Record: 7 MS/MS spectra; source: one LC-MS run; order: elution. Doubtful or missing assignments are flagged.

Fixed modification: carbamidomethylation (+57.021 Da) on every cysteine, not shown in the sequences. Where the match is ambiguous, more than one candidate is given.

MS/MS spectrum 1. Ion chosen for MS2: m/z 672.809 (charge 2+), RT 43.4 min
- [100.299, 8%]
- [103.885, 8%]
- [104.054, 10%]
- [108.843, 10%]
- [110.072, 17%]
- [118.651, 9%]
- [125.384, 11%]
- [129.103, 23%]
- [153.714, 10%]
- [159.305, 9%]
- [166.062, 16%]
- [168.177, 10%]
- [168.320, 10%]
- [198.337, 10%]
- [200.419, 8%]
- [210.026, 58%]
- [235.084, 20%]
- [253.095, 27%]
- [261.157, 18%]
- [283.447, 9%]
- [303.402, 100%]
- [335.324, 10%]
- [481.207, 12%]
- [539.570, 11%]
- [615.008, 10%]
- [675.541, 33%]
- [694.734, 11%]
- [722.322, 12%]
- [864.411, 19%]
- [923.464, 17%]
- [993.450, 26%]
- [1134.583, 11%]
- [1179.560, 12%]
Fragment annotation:
immonium H: 110.072
y1-H2O: 129.103
b1: 166.062
b2-H2O: 235.084
b2: 253.095
y2: 261.157
b4: 481.207
y8: 864.411
y9: 993.450
y11: 1179.560
Proposed peptides: {"[Formyl]-HSVESTAQSENK": "40%"}

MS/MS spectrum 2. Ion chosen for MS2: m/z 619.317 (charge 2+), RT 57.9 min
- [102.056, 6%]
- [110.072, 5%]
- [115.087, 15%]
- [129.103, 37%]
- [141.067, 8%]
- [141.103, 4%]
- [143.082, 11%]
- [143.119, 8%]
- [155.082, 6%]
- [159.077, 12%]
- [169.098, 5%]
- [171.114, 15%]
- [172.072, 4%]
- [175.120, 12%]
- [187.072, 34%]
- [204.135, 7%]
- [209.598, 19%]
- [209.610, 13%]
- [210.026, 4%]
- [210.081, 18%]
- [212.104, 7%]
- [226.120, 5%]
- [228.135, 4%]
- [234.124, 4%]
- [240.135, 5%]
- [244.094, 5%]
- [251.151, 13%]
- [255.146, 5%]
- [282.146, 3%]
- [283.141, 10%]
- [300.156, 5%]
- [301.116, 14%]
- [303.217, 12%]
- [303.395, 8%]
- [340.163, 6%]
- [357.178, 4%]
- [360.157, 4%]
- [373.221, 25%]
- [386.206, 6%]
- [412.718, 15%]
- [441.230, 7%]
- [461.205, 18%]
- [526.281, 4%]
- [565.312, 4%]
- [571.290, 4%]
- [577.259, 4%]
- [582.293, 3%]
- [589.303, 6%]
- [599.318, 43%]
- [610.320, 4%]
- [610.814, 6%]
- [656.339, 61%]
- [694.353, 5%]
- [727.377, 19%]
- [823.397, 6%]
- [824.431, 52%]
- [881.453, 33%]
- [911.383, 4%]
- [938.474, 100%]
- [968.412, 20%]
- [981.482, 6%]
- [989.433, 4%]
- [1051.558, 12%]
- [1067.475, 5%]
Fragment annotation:
immonium E: 102.056
internal PA-CO: 141.103
internal IG-CO: 143.119
internal GP: 155.082
a2: 159.077
internal PA: 169.098
internal IG: 171.114
y1: 175.120
b2: 187.072
internal GGP: 212.104
internal GPA: 226.120
internal IGG: 228.135
b3-H2O: 282.146
internal GGPA: 283.141
b3: 300.156
b4: 357.178
y3: 373.221
y8^2: 412.718
y9^2: 441.230
y11^2: 526.281
b7: 582.293
y5: 599.318
y6: 656.339
y7: 727.377
y8: 824.431
y9: 881.453
y10: 938.474
y11: 1051.558
Proposed peptides: {"GEIGGPAGPEPTR": "99%"}

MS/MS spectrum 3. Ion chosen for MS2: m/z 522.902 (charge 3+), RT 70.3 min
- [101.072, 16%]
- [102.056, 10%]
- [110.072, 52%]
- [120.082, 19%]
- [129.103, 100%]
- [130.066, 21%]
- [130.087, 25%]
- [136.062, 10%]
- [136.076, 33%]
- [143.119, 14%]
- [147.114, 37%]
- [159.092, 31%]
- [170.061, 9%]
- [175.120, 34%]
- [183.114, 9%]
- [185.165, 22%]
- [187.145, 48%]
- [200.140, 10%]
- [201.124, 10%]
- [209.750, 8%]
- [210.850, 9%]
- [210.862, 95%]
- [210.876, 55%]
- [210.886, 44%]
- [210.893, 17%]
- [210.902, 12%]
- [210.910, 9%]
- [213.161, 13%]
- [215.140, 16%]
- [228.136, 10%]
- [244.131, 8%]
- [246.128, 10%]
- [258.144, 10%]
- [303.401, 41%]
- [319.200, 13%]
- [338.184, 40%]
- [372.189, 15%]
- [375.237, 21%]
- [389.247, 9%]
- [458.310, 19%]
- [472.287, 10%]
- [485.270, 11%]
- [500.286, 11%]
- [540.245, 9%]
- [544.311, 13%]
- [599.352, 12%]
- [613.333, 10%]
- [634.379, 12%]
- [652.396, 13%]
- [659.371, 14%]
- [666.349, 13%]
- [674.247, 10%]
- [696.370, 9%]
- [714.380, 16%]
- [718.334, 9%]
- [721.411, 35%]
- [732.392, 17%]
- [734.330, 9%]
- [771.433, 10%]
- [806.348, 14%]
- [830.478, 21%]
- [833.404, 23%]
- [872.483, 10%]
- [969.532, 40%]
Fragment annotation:
immonium Q: 101.072
immonium E: 102.056
immonium H: 110.072
immonium Y: 136.076
immonium W: 159.092
y1: 175.120
y2: 338.184
y4: 540.245
y6: 806.348
Proposed peptides: {"WTCIAQHESDYR at M+1": "55%"}

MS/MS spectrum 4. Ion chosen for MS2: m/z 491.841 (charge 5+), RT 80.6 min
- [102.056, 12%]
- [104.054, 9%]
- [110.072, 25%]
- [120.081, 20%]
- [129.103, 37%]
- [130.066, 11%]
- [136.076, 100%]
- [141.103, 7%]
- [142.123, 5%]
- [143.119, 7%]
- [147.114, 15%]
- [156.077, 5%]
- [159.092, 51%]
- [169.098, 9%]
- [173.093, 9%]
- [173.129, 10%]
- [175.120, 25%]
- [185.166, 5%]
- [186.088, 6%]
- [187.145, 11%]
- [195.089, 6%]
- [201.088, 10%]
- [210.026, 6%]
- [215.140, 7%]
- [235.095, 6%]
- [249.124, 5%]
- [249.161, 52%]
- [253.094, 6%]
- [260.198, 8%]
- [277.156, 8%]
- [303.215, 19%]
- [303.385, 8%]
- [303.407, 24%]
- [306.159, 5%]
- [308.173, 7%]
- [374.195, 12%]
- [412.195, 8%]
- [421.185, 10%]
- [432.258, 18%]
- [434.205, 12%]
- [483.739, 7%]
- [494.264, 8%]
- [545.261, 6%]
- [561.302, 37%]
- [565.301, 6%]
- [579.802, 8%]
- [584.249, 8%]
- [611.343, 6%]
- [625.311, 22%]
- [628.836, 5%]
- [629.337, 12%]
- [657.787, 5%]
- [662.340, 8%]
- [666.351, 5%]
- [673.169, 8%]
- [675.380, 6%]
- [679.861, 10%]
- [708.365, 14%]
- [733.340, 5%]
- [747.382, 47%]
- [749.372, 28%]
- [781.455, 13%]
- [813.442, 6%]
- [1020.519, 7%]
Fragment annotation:
immonium E: 102.056
immonium M: 104.054
immonium H: 110.072
immonium Y: 136.076
internal PA-CO: 141.103
immonium W: 159.092
internal PA: 169.098
y1: 175.120
internal GQ: 186.088
a2: 249.161
internal HD: 253.094
b2: 277.156
y2: 303.215
internal PAH: 306.159
y5^2: 374.195
internal PAHD: 421.185
y3: 432.258
y4: 561.302
internal PAHDY: 584.249
y12^2: 733.340
y5: 747.382
y8: 1020.519
Proposed peptides: {"IYPAHDYKGQMESSVWEEKR at M+2": "90%"}

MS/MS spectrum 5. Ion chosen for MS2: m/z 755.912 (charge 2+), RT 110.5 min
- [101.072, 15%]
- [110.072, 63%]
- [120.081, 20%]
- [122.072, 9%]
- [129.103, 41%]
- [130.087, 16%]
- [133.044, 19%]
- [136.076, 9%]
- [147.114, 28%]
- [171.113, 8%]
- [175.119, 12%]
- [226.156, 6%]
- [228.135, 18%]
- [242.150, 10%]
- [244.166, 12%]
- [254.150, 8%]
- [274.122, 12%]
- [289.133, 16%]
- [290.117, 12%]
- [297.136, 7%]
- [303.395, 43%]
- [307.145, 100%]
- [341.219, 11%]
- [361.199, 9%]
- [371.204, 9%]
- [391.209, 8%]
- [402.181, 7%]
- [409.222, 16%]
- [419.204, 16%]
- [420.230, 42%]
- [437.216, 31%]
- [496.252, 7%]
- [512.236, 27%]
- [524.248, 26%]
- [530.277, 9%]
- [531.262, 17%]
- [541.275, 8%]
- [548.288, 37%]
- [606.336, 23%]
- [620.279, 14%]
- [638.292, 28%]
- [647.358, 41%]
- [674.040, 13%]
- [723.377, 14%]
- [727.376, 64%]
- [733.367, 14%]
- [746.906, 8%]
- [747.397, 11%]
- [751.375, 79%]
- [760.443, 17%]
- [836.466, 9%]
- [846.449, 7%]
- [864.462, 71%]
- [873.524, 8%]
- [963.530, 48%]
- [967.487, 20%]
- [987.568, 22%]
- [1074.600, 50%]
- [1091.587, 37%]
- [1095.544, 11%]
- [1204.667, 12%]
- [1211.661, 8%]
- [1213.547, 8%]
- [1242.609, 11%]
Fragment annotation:
immonium Q: 101.072
immonium H: 110.072
y1-H2O: 129.103
y1-NH3: 130.087
immonium C(cam): 133.044
y1: 147.114
a2: 171.113
internal NL: 228.135
internal QL: 242.150
internal LC: 274.122
y2-H2O: 289.133
y2-NH3: 290.117
y2: 307.145
internal NLI: 341.219
internal QLC: 402.181
a4: 409.222
b4-H2O: 419.204
y3: 420.230
b4: 437.216
a5: 496.252
b5: 524.248
y4-H2O: 530.277
y4-NH3: 531.262
y4: 548.288
y10^2: 606.336
b6-H2O: 620.279
b6: 638.292
y5: 647.358
a7: 723.377
b7-H2O: 733.367
prec-H2O^2: 746.906
prec-NH3^2: 747.397
b7: 751.375
y6: 760.443
a8: 836.466
b8-H2O: 846.449
b8: 864.462
y7: 873.524
b9: 963.530
y8: 987.568
y9: 1074.600
b10: 1091.587
b11: 1204.667
y10: 1211.661
Proposed peptides: {"[Formyl]-IGTHSNLIVQLCK": "85%"}

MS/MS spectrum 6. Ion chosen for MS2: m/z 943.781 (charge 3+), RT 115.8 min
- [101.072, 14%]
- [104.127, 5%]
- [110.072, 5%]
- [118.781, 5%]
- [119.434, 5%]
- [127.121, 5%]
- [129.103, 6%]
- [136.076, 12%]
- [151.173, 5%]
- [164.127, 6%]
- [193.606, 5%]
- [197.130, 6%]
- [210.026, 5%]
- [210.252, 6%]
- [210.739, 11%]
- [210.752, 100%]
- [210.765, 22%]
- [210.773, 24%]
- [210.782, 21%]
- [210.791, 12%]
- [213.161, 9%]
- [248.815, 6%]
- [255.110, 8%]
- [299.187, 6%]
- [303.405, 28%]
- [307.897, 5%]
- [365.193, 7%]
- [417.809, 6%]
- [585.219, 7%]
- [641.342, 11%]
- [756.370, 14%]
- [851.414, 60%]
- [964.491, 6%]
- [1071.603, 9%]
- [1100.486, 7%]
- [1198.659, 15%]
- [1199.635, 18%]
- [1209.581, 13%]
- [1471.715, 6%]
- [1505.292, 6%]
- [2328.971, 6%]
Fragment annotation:
immonium Q: 101.072
immonium H: 110.072
y1-H2O: 129.103
immonium Y: 136.076
b3: 365.193
b5: 641.342
b6: 756.370
y7: 851.414
y8: 964.491
b9: 1100.486
y10: 1209.581
y12: 1471.715
Proposed peptides: {"NIHYLDPSCQQYVMNIPVNYCAK at M+2": "90%"}

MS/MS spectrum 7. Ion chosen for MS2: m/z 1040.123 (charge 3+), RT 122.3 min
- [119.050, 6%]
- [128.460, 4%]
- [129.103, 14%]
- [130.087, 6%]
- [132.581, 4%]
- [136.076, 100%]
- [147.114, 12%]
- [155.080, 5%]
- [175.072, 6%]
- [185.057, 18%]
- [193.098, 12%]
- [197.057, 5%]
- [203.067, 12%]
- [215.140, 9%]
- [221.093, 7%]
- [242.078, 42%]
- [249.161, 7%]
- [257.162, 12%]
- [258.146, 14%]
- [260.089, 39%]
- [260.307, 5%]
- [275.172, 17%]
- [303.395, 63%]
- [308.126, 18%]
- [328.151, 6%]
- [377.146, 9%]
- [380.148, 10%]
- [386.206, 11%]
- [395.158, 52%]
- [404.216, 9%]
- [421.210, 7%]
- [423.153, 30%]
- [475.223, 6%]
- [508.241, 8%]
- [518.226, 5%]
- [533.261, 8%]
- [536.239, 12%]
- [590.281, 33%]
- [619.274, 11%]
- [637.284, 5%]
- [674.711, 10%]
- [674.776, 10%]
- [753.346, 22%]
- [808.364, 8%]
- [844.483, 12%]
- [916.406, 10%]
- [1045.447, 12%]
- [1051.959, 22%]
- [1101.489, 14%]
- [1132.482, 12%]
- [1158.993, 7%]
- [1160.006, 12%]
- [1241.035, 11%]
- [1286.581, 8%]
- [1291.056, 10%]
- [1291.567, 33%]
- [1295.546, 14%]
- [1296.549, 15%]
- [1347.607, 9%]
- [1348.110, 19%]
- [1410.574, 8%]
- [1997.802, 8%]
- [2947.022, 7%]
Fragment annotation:
y1-H2O: 129.103
y1-NH3: 130.087
immonium Y: 136.076
y1: 147.114
a2: 175.072
b2-H2O: 185.057
internal GY-CO: 193.098
b2: 203.067
internal LT: 215.140
internal GY: 221.093
b3-H2O: 242.078
y2-H2O: 257.162
y2-NH3: 258.146
b3: 260.089
y2: 275.172
internal SGY: 308.126
internal TYD: 380.148
y3-H2O: 386.206
a4: 395.158
y3: 404.216
internal SGYL: 421.210
b4: 423.153
internal YDVP: 475.223
a5: 508.241
b5-H2O: 518.226
y4: 533.261
b5: 536.239
y5: 590.281
b6-H2O: 619.274
b6: 637.284
y6: 753.346
internal PFREYD: 808.364
y7: 916.406
y8: 1045.447
y16^2: 1051.959
y17^2: 1101.489
y9: 1132.482
y18^2: 1158.993
y20^2: 1291.056
y20^2+i: 1291.567
y10: 1295.546
y10+i: 1296.549
y21^2: 1347.607
y21^2+i: 1348.110
y11: 1410.574
Proposed peptides: {"DSGYLTYDVPFREYDYSEYYGQ[Deamidated]EQK at M+2": "90%"}

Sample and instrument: Species of origin: Drosophila melanogaster. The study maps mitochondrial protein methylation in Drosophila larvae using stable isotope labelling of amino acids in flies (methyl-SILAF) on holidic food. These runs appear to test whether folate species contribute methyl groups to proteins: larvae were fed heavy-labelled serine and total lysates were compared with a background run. Cleaved with trypsin. Fragmentation by HCD.